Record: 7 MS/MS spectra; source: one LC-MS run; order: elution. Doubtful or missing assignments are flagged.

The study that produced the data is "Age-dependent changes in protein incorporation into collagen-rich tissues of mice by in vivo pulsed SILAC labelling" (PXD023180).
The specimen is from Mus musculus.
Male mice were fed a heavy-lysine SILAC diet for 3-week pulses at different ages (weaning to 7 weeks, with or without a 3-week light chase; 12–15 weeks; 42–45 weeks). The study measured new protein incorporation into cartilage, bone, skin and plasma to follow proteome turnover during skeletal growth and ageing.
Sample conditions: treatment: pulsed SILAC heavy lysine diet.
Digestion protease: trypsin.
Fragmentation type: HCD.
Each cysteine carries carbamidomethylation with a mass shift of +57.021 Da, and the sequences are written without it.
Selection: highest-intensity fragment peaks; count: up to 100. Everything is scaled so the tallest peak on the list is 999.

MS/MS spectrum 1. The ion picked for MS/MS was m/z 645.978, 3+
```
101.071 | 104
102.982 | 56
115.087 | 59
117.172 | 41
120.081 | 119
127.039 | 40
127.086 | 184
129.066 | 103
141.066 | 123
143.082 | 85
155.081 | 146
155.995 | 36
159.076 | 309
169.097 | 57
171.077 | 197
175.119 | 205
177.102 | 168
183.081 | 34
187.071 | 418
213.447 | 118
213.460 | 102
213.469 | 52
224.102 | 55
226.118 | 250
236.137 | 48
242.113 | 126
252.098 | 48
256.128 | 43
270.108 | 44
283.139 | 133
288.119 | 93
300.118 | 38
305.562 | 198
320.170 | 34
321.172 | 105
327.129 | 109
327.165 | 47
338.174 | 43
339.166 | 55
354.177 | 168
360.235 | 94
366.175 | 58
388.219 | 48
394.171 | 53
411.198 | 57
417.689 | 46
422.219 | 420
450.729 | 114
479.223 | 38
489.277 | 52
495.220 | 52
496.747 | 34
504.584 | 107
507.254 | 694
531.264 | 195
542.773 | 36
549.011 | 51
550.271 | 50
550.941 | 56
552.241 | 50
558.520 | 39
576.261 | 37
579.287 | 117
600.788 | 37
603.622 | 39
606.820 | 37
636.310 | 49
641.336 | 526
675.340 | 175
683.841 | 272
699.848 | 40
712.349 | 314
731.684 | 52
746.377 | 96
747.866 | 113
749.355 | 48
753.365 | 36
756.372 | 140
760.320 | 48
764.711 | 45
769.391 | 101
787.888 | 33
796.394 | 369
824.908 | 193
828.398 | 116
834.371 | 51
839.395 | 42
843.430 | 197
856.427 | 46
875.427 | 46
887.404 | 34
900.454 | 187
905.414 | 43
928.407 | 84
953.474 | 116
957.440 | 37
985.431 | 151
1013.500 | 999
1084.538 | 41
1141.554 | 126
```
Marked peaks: {"imm(Q)": 101.071, "int(GP-CO)": 127.086, "int(AG)": 129.066, "int(P[Oxidation]G-CO)": 143.082, "int(GP)": 155.081, "a2": 159.076, "int(PA)": 169.097, "int(P[Oxidation]G)": 171.077, "y1": 175.119, "b2": 187.071, "int(PQ)": 226.118, "y4-H2O^2": 236.137, "int(GAP[Oxidation])": 242.113, "int(TGP)": 256.128, "b3-H2O": 270.108, "int(GPQ)": 283.139, "b3": 288.119, "b4-H2O": 327.129, "int(TGPA)": 327.165, "y6^2": 338.174, "int(AP[Oxidation]GP)": 339.166, "int(AGPQ)": 354.177, "y3": 360.235, "y8^2": 422.219, "y9^2": 450.729, "y4": 489.277, "b6-H2O": 495.220, "y10^2": 507.254, "y11^2": 542.773, "y18^3": 550.271, "b7-H2O": 552.241, "y6": 675.340, "y14^2": 683.841, "y15^2": 712.349, "y7": 746.377, "y16^2": 747.866, "y17^2": 796.394, "y18^2": 824.908, "b10-H2O": 834.371, "y8": 843.430, "y19^2": 875.427, "y9": 900.454, "b11-H2O": 905.414, "y10": 1013.500, "y11": 1084.538, "y12": 1141.554}
Peptide: GETGPAGPQGAP[Oxidation]GPAGEEGKR
Confidence in the match: 90%
Modifications: oxidation on P12
Elemental formula: C79H126N26O31
Theoretical neutral mass: 1934.9082 Da
Explained intensity: 65%
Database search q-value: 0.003
Species: Mus musculus

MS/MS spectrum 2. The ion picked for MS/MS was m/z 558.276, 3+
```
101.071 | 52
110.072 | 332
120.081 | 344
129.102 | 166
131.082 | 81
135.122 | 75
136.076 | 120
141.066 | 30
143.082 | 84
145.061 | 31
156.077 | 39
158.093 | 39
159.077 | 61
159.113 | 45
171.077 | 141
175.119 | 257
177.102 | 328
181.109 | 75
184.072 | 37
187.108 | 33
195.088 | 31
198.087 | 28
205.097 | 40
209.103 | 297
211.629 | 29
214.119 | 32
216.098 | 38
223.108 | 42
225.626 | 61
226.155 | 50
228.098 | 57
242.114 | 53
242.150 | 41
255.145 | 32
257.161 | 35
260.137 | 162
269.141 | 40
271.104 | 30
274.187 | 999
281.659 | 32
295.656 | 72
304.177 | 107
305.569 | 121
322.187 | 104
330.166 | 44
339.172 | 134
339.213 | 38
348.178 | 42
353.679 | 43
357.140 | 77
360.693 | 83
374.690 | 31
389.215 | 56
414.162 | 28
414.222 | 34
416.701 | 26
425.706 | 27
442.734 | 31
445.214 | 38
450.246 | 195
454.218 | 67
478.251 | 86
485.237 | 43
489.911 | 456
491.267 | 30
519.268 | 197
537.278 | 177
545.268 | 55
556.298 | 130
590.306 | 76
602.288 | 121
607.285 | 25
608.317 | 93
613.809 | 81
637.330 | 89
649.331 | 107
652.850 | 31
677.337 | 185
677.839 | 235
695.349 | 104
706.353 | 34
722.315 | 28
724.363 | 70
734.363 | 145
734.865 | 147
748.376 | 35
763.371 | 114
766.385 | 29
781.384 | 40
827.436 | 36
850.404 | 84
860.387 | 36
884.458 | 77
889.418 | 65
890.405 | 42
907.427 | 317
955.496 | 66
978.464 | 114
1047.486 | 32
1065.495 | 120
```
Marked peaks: no assignments
Peptide: unknown

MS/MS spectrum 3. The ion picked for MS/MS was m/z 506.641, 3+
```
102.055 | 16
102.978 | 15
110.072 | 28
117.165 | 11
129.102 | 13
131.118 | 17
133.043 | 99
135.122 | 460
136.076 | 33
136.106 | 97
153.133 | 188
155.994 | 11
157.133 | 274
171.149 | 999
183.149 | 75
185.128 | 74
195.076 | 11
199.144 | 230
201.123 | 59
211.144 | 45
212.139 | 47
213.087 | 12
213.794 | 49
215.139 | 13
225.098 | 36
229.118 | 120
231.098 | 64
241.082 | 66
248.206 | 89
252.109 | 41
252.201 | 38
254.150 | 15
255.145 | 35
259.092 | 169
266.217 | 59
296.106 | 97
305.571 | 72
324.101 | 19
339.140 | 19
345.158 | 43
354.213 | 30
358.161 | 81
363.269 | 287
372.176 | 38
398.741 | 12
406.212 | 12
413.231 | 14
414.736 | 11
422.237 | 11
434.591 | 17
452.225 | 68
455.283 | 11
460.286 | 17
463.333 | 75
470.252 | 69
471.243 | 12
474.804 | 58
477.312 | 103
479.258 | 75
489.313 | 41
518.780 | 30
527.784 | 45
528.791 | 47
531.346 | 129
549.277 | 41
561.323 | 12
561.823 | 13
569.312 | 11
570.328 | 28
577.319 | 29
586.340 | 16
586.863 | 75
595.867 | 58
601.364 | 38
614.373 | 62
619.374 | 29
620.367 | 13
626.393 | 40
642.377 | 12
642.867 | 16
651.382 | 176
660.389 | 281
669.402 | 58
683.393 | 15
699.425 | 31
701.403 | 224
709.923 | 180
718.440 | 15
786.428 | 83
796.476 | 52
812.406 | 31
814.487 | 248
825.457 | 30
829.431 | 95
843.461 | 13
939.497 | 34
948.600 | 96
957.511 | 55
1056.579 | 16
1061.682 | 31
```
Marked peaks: {"imm(E)": 102.055, "imm(H)": 110.072, "y1-H2O": 135.122, "y1-NH3": 136.106, "y1": 153.133, "a2": 171.149, "int(PL-CO)": 183.149, "b2": 199.144, "int(LS)": 201.123, "int(PL)": 211.144, "int(SH)": 225.098, "int(VE)": 229.118, "int(EE-CO)": 231.098, "int(EE-H2O)": 241.082, "y2-H2O": 248.206, "int(HN)": 252.109, "int(EE)": 259.092, "y2": 266.217, "int(SHN)": 339.140, "int(VEE)": 358.161, "y3": 363.269, "int(EEL)": 372.176, "y7-H2O^2": 398.741, "int(LSHN)": 452.225, "y4-NH3": 460.286, "int(VEEL)": 471.243, "y8^2": 474.804, "y4": 477.312, "y9^2": 531.346, "y10-H2O^2": 586.863, "y10^2": 595.867, "y5": 614.373, "y11-H2O^2": 651.382, "y11^2": 660.389, "b12^2": 683.393, "y6": 701.403, "y12^2": 709.923, "y7-H2O": 796.476, "y7": 814.487, "y8": 948.600, "y9": 1061.682}
Peptide: VVEELK[Label:13C(6)]LSHNPLK[Label:13C(6)]
Confidence in the match: 99%
Modifications: a heavy SILAC label on K6 and a heavy SILAC label on K13
Elemental formula: C56[13C]12H116N18O20
Theoretical neutral mass: 1516.9016 Da
Explained intensity: 70%
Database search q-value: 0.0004
Species: Mus musculus

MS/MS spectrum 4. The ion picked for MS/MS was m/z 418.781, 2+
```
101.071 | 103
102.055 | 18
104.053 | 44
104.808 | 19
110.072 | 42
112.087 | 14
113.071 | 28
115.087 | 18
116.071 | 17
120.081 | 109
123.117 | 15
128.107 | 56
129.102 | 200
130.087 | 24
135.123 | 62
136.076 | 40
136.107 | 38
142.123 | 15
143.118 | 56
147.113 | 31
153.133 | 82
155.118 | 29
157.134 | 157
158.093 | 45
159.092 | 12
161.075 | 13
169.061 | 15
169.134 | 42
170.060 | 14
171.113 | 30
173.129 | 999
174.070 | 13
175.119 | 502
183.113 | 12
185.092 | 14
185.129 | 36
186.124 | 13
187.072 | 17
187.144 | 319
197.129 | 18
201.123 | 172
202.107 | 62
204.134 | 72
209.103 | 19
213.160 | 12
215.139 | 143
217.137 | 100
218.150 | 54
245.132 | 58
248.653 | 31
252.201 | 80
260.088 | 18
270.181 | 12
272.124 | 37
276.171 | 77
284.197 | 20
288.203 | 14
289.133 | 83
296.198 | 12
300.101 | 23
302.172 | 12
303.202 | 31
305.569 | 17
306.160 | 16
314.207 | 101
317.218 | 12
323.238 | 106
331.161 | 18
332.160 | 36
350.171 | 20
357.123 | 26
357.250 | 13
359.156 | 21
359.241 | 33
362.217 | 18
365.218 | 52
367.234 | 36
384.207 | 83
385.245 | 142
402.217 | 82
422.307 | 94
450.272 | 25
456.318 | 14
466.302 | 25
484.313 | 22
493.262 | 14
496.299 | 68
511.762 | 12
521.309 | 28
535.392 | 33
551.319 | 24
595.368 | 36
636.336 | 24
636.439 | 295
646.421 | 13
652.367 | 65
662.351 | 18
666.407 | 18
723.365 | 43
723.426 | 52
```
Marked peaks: {"y1-H2O": 135.123, "y1-NH3": 136.107, "y1": 153.133, "a2": 187.144, "b2-H2O": 197.129, "b2": 215.139, "y4-NH3^2": 218.150, "y2": 252.201, "y6-NH3^2": 303.202, "a4": 357.250, "b4-H2O": 367.234, "b4": 385.245, "b7-H2O": 666.407}
Peptide: TIAVSLVK[Label:13C(6)]
Confidence in the match: 45%

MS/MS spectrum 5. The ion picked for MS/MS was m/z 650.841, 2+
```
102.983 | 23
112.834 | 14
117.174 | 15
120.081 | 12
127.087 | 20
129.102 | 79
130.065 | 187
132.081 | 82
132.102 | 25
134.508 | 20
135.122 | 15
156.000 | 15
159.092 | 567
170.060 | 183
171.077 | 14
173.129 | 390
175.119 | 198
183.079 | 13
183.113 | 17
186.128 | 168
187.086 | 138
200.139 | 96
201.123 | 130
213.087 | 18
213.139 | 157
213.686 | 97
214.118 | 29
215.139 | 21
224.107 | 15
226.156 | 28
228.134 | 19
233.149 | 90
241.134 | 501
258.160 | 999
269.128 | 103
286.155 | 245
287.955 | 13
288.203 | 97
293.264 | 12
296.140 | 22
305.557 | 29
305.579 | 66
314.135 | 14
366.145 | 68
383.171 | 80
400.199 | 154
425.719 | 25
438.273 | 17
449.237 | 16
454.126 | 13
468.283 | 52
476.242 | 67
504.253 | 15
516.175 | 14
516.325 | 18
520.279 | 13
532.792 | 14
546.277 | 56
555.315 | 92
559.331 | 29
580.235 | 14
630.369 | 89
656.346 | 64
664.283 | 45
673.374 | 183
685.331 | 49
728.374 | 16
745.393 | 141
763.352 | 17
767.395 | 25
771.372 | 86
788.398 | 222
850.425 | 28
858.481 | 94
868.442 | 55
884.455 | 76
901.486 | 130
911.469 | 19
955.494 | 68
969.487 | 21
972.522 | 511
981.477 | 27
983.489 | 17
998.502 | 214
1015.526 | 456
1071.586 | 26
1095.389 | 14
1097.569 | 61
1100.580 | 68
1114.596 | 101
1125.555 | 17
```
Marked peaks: {"imm(W)": 159.092, "y1": 175.119, "int(NL-CO)": 200.139, "int(VN)": 214.118, "int(NL)": 228.134, "a2": 258.160, "b2": 286.155, "y2": 288.203, "b3-NH3": 383.171, "b3": 400.199, "y4": 559.331, "y5-NH3": 656.346, "y5": 673.374, "y6-NH3": 771.372, "y6": 788.398, "y7-NH3": 884.455, "y7": 901.486, "y8-NH3": 998.502, "y8": 1015.526, "y9-NH3": 1097.569, "y9": 1114.596}
Peptide: WVNLDNNR[Deamidated]IR
Confidence in the match: 99%
Modifications: citrullination on R8
Elemental formula: C56H89N19O17
Theoretical neutral mass: 1299.6684 Da
Explained intensity: 47%
Species: Mus musculus

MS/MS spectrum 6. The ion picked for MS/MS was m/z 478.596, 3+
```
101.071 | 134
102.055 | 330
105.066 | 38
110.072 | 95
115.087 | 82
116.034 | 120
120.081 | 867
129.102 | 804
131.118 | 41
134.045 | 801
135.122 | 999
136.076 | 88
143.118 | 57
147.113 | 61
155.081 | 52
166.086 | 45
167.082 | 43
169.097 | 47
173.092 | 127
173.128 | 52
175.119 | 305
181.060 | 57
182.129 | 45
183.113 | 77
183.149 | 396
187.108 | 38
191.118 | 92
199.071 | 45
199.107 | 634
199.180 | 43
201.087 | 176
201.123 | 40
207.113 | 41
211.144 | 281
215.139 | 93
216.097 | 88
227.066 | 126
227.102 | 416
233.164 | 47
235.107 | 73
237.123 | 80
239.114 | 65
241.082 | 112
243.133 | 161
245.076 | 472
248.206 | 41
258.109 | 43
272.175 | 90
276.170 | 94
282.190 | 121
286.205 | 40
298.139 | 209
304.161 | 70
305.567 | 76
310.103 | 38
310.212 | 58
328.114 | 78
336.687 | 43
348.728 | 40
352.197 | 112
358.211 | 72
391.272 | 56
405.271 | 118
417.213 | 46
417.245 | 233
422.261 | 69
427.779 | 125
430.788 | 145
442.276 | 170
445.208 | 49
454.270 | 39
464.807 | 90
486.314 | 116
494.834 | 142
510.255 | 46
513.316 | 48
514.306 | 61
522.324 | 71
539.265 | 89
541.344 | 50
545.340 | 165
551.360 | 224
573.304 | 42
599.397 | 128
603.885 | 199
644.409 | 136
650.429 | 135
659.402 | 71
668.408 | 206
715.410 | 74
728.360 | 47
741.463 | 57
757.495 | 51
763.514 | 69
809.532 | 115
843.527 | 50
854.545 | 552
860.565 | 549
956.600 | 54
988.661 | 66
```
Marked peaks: {"imm(Q)": 101.071, "imm(E)": 102.055, "imm(H)": 110.072, "y1-H2O": 116.034, "imm(F)": 120.081, "y1": 134.045, "y2-H2O": 245.076, "b2": 248.206, "b6^2": 348.728, "int(THL)": 352.197, "int(PIF)": 358.211, "b7^2": 405.271, "b4": 486.314, "b9-H2O^2": 513.316, "b9^2": 522.324, "int(PIFSQ)": 573.304, "b5": 599.397, "b7": 809.532, "b8": 956.600}
Peptide: LK[Label:13C(6)]THLPIFSQED
Confidence in the match: 99%
Modifications: a heavy SILAC label on K2
Elemental formula: C59[13C]6H102N16O20
Theoretical neutral mass: 1432.7658 Da
Explained intensity: 25%
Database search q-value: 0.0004
Species: Mus musculus

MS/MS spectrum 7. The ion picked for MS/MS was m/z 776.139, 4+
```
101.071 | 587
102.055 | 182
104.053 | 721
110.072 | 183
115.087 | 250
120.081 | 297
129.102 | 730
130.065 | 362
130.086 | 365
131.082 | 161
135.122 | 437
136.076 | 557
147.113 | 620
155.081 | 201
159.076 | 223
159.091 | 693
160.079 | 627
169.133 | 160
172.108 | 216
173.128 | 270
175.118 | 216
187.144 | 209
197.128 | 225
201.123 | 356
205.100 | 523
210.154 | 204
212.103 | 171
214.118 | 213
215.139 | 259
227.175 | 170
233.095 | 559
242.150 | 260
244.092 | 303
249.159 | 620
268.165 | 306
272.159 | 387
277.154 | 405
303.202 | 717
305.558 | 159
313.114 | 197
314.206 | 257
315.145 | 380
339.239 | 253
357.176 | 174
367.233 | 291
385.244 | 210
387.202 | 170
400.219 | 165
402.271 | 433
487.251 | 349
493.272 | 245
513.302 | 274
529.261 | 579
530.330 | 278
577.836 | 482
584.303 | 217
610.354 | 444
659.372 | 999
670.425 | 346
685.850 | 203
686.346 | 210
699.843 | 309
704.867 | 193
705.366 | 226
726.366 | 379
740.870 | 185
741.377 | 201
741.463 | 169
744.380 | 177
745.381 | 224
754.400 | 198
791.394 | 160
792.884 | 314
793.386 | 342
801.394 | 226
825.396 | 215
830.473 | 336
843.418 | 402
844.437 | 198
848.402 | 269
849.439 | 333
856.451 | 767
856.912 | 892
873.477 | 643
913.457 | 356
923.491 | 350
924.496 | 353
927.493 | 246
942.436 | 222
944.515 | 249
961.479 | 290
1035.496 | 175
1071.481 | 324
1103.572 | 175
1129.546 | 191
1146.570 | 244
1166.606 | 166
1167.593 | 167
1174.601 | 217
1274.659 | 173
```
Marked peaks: {"imm(Q)": 101.071, "imm(E)": 102.055, "imm(M)": 104.053, "imm(H)": 110.072, "y1-H2O": 129.102, "y1-NH3": 130.086, "y1": 147.113, "imm(W)": 159.091, "a2": 205.100, "b2": 233.095, "y3": 303.202, "int(IQD)": 357.176, "y4-NH3": 385.244, "y7-NH3^2": 400.219, "y4": 402.271, "y13-NH3^2": 685.850, "y13-NH3^2 isotope": 686.346, "b12^2": 699.843, "b13^2": 792.884, "b13^2 isotope": 793.386, "y8-NH3": 856.451, "b14^2": 856.912, "y8": 873.477, "b15^2": 913.457, "y9-NH3": 927.493, "y9": 944.515, "y11-NH3": 1129.546, "y11": 1146.570}
Peptide: MTGSTLEKHWNIWQIQDSAGREQ[Deamidated]VGVK as its M+2 isotope
Confidence in the match: 90%
Modifications: deamidation on Q23
Elemental formula: C135H211N39O43S
Theoretical neutral mass: 3098.5244 Da
Explained intensity: 36%
Species: Mus musculus